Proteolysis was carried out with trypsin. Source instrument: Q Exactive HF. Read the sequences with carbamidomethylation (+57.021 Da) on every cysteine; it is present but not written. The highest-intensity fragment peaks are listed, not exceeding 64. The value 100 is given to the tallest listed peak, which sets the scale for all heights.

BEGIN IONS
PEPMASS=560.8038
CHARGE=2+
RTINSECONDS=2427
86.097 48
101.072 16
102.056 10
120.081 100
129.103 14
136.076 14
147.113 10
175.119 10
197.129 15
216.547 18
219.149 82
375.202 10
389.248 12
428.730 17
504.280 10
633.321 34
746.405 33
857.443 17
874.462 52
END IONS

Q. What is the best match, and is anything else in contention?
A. FVQIEDTIR, probability 99%

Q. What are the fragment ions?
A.
ion	m/z
imm. F	120.081
a2	219.149
y7	874.462
imm. L/I	86.097
y5	633.321
y6	746.405
y7-H2O 2+	428.730
y7-NH3	857.443
imm. Q	101.072
y3	389.248
y1	175.119
b3	375.202
y4	504.280
imm. E	102.056

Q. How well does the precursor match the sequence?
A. Error +0.6 ppm vs. calculated m/z 560.8035.

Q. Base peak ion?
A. The peak at m/z 120.081 is imm. F: the immonium ion of phenylalanine.

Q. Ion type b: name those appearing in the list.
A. b3.

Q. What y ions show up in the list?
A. y1, y3, y4, y5, y6 and y7.